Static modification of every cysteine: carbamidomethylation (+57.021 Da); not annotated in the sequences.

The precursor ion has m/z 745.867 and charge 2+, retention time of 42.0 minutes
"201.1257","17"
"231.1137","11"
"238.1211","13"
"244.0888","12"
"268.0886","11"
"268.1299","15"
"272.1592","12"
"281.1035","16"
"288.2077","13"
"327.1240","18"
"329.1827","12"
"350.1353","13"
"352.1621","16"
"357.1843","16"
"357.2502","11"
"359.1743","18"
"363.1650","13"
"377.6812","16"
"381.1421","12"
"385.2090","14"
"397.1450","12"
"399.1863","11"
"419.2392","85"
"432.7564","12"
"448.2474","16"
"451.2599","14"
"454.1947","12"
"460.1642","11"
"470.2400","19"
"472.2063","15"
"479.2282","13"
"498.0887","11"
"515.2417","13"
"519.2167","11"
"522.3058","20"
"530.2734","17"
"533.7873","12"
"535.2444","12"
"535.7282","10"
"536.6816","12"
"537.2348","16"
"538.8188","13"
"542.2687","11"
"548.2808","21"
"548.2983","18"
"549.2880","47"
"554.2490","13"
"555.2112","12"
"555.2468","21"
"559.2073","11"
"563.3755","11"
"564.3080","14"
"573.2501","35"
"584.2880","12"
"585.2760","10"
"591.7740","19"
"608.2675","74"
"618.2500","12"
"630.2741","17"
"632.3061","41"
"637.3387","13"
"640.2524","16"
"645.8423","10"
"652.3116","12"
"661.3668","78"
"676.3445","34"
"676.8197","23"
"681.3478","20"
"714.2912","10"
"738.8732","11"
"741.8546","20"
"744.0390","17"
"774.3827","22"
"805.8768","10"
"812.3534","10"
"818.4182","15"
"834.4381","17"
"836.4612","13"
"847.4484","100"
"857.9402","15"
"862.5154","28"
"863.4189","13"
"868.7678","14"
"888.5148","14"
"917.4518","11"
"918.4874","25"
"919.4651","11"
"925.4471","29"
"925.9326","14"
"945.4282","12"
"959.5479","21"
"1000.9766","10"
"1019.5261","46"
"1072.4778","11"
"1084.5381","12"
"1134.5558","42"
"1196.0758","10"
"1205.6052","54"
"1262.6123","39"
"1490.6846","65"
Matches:
1. EVGADTAWLEPFR | confident
PTMs: none; Formula: C68H99N17O21; Matched intensity: 35%; Taxon: Caulobacter vibrioides; Measured neutral mass: 1489.719 Da
Interpreted peaks:
419.2392 y3
548.2808 y4
661.3668 y5
847.4484 y6
918.4874 y7
1019.5261 y8
1134.5558 y9
1205.6052 y10
1262.6123 y11
681.3478 y12++
472.2063 b5
573.2501 b6
1072.4778 b10
530.2734 y4-H2O
268.1299 b3-H2O
454.1947 b5-H2O
555.2468 b6-H2O
812.3534 b8-H2O
925.4471 b9-H2O
201.1257 a2

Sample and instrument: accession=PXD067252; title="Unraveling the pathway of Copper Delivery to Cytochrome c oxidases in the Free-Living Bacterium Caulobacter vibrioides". Source organism: Caulobacter vibrioides NA1000. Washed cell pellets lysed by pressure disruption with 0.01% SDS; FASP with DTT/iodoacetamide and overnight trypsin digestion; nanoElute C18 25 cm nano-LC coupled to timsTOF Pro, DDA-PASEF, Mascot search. The sample: strain: NA1000; material: whole cells. Proteins were digested with trypsin. The experiment used timsTOF Pro as its mass spectrometer.